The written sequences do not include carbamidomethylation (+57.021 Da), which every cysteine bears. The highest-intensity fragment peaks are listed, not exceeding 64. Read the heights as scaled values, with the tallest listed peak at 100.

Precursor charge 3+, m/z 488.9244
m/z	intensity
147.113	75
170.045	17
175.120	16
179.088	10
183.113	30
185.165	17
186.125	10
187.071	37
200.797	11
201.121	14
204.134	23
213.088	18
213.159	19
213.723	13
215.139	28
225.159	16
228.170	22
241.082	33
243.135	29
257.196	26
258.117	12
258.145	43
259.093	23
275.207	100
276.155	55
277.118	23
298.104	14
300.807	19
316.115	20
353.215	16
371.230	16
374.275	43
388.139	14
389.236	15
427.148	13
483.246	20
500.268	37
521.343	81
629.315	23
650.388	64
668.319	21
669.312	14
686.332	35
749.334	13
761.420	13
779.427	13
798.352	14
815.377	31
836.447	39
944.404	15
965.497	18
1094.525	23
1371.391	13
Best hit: KLEEEGEEFVKK - near certain
Molecular formula: C65H105N15O23
Precursor mass error: +0.4 ppm
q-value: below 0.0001
Observed mass: 1463.751 Da
Assigned peaks:
y1: 147.113
internal EG: 187.071
internal LE-CO: 215.139
b2-NH3: 225.159
internal VK: 228.170
internal EE-H2O: 241.082
internal LE: 243.135
y2-H2O: 257.196
internal EE: 259.093
y2: 275.207
internal EF: 277.118
internal EEG-H2O: 298.104
internal EEG: 316.115
b3-H2O: 353.215
b3: 371.230
y3: 374.275
y8++: 483.246
b4: 500.268
y4: 521.343
b5: 629.315
y5: 650.388
b6-H2O: 668.319
b6-NH3: 669.312
b6: 686.332
y6-H2O: 761.420
y6: 779.427
b7-NH3: 798.352
b7: 815.377
y7: 836.447
b8: 944.404
y8: 965.497
y9: 1094.525

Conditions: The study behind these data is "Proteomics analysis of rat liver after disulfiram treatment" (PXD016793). The sample originates from Rattus norvegicus. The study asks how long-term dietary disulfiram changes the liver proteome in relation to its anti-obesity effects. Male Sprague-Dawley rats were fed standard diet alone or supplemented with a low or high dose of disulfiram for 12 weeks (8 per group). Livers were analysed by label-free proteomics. Protease used: trypsin. Data were collected with HCD fragmentation on Q Exactive.